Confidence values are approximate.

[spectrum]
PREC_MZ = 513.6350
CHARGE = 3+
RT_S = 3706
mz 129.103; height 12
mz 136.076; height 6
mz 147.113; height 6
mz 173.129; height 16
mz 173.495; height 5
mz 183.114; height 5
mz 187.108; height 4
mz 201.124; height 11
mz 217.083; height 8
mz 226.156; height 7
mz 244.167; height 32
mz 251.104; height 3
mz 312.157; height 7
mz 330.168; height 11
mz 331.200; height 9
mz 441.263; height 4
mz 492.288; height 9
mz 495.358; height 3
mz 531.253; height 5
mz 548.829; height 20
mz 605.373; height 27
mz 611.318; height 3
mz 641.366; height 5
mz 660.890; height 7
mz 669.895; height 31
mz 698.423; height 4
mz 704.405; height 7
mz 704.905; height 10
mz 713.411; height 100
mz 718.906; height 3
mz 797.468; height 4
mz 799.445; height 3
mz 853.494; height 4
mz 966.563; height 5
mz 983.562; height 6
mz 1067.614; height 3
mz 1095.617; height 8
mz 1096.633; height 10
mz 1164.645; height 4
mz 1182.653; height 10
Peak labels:
- y1-H2O, 129.103
- y1, 147.113
- a2, 173.129
- b2-H2O, 183.114
- internal VS, 187.108
- b2, 201.124
- internal SE, 217.083
- y2-H2O, 226.156
- y2, 244.167
- b3-H2O, 312.157
- b3, 330.168
- y3, 331.200
- b7-NH3^2+, 441.263
- y8^2+, 492.288
- y9^2+, 548.829
- y10^2+, 605.373
- y6, 641.366
- y11-H2O^2+, 660.890
- y11^2+, 669.895
- y12-H2O^2+, 704.405
- y12-H2O^2+ isotope, 704.905
- y12^2+, 713.411
- y7, 797.468
- y8, 983.562
Match: ISELIK(+58.01)RPNVSPK
Conf.: 75%
Runners-up: anything else [25%]

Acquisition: Organism: Homo sapiens. Sample details: material: immortalized podocytes, streptavidin pulldown; treatment: BioID bait Cdc42; genotype: wild type. Peptides were produced with trypsin as the protease. The peptides were measured on Orbitrap Fusion.